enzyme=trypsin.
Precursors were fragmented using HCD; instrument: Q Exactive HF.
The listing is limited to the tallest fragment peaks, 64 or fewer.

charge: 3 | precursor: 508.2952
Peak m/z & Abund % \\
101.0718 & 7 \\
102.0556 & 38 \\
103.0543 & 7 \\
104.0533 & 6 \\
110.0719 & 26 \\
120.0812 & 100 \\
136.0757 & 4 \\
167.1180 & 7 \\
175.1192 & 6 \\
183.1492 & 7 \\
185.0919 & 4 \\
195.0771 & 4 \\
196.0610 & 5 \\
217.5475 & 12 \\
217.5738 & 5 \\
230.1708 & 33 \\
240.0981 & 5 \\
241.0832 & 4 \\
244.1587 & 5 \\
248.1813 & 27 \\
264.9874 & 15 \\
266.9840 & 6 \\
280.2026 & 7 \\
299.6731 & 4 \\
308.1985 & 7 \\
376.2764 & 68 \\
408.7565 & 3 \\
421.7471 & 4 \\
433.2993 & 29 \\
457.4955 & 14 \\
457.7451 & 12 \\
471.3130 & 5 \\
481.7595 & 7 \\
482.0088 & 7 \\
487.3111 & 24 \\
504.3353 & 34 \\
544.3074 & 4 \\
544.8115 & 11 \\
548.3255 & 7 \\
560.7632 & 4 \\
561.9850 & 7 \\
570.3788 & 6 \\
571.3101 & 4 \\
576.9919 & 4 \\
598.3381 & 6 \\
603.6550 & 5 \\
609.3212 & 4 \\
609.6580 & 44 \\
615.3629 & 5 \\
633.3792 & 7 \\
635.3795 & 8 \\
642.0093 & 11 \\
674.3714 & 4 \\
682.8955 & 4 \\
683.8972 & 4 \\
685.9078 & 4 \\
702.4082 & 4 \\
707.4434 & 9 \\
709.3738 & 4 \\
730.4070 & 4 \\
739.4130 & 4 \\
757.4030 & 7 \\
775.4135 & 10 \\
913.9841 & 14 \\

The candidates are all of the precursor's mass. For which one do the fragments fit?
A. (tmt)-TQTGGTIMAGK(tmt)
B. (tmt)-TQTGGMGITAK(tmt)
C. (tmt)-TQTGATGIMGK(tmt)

The answer is A. Matches among the b and y ions: 6 for A, 2 for B and 2 for C.

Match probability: 0.99
Ion assignments: y1 = 376.2764; y3 = 504.3353; whole tag = 230.1708; y2 = 433.2993; y3-NH3 = 487.3111; b6 = 775.4135; y4 = 635.3795; immonium Q = 101.0718; b6-H2O = 757.4030; immonium M = 104.0533; y3-NH3++ = 244.1587; b5 = 674.3714